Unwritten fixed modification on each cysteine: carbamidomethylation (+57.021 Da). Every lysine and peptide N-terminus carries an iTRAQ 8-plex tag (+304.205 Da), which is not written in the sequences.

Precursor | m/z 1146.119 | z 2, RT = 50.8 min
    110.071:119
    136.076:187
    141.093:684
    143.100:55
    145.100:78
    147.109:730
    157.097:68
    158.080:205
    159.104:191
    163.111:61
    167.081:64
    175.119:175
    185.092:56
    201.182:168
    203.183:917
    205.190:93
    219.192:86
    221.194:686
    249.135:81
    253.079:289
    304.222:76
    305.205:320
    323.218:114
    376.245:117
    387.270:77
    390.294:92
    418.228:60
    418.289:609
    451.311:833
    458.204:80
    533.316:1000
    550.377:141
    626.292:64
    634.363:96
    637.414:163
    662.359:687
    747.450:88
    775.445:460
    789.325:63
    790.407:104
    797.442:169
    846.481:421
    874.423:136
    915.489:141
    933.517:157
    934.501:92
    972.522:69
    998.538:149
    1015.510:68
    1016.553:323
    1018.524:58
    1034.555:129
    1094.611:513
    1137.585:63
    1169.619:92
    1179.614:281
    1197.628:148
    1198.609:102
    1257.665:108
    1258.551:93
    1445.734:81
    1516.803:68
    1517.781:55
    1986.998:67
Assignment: LDELASTYPSLCSVK [very high]
Modifications: only the fixed ones; Chemical formula: C87[13C]14H167N23[15N]2O32S; Matched intensity: 53%; Bond coverage: 12 of 14; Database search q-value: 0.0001; Observed mass: 2290.223 Da
Annotated peaks: 136.076 is imm Y, 157.097 is int. PS-CO, 167.081 is int. PS-H2O, 185.092 is int. PS, 390.294 is a1, 418.289 is b1, 451.311 is y1, 458.204 is int. PSLC, 533.316 is b2, 550.377 is y2, 634.363 is a3, 637.414 is y3, 662.359 is b3, 747.450 is a4, 775.445 is b4, 797.442 is y4, 846.481 is b5, 915.489 is b6-H2O, 933.517 is b6, 1016.553 is b7-H2O, 1034.555 is b7, 1094.611 is y7, 1137.585 is p-NH3++, 1169.619 is a8, 1179.614 is b8-H2O, 1197.628 is b8, 1257.665 is y8, 1445.734 is y10, 1516.803 is y11

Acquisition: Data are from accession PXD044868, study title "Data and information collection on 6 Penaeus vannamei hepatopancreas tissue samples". Organism(s): Penaeus vannamei. Sample conditions: material: hepatopancreas; treatment: white spot syndrome virus infection; time: 12 h post infection. The digest was prepared with trypsin. The measurements were made on Q Exactive HF.